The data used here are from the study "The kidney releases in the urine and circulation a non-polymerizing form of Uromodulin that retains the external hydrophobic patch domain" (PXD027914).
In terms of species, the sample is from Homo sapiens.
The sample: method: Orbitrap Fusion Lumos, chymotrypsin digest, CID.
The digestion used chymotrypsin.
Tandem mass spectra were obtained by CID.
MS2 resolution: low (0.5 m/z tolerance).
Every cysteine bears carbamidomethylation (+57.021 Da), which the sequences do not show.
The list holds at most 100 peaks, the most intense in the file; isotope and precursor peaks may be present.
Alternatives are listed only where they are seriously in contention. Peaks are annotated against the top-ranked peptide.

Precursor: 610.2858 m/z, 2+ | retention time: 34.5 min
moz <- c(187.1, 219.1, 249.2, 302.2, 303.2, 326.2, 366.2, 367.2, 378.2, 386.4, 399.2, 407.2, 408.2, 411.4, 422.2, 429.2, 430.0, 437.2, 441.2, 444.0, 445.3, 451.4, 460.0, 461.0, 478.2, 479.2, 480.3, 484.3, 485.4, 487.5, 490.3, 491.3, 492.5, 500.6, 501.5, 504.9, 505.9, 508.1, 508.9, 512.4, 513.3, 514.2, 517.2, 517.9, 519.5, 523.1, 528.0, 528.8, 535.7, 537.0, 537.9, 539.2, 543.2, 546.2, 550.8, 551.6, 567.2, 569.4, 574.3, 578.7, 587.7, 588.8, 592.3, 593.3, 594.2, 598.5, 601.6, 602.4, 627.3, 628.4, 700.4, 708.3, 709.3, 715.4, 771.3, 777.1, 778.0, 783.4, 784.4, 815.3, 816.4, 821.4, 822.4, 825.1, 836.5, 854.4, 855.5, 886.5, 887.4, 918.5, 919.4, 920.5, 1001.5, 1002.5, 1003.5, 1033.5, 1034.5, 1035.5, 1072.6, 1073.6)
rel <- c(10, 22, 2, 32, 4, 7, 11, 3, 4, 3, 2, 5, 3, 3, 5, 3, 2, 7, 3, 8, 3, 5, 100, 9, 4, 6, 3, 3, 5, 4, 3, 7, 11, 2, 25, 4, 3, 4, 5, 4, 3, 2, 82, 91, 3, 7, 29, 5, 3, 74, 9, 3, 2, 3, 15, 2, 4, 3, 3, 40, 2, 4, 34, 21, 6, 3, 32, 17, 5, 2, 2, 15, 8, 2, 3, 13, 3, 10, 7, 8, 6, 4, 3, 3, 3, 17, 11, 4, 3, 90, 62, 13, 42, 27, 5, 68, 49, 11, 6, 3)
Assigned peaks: y2 +AE at 219.1, y3 +M[Oxidation] at 366.2, y4 +A at 437.2, y5 +R at 593.3, y6 +D at 708.3, y7 +L at 821.4, y8 +P at 918.5, y8++ at 460.0, y9 +D at 1033.5, y9++ at 517.2, b2 +SV at 187.1, b3 +D at 302.2, b4 +P at 399.2, b5 +L at 512.4, b6 +D at 627.3, b7 +R at 783.4, b8 +A at 854.4, b9 +M[Oxidation] at 1001.5, b9++ at 501.5, b10 +A at 1072.6, b10++ at 537.0, b8-H2O at 836.5, a5 at 484.3, precursor-H2O++ at 601.6, y3 iso1 at 367.2, y5 iso1 at 594.2, b6 iso1 at 628.4, y6 iso1 at 709.3, b8 iso1 at 855.5, y8 iso1 at 919.4, b9 iso1 at 1002.5, y9 iso1 at 1034.5, b10 iso1 at 1073.6
Call: SVDPLDRAM[Oxidation]AE, probability 0.99
Chemical formula: C49H82N14O20S
Theoretical neutral mass: 1218.5551 Da
Cleavages seen: 9 of 10
Species: Homo sapiens
Neutral mass: 1218.557 Da
Peptide ends: one end was not made by the enzyme